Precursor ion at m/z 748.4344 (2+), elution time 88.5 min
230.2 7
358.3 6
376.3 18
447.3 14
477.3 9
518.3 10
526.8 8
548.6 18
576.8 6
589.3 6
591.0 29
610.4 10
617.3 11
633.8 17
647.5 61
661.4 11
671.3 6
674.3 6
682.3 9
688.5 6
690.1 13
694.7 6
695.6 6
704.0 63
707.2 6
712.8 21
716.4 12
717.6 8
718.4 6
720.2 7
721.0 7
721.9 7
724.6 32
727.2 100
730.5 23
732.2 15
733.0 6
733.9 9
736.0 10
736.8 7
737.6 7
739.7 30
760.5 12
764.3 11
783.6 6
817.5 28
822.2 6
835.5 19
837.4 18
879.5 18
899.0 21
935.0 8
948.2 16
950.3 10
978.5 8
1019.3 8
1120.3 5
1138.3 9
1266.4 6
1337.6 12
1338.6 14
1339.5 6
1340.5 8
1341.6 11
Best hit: (tmt)-QC(cam)VFAIATK(tmt) - strong, 90%
Chemical formula: C62[13C]8H116N14[15N]2O17S; Calculated monoisotopic mass: 1494.8634 Da; Bond coverage: 7 of 8; Source protein: PHD finger protein 1 (PHF1, O43189); Species: Homo sapiens; Precursor neutral mass: 1494.854 Da; Residues whose order the peaks leave open: Q1-C2
Assigned peaks:
- 739.7: prec-H2O^2+
- 817.5: b5-H2O
- 835.5: b5
- 548.6: y3
- 879.5: y6
- 376.3: y1
- 617.3: b3
- 661.4: y4
- 764.3: b4
- 518.3: b2
- 477.3: y2
- 978.5: y7
- 589.3: a3

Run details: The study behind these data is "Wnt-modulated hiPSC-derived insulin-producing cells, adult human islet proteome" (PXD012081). Sample source (organism): Homo sapiens. Sample conditions: run type: fraction series; material: hiPSC-derived pancreatic endocrine cells and adult pancreatic islets (mixed in TMT pool); extract: basic pH reversed-phase peptide fraction. The digest was prepared with trypsin. Instrument: Orbitrap Fusion (fragmentation by CID). Fragment m/z values are accurate only to about 0.5.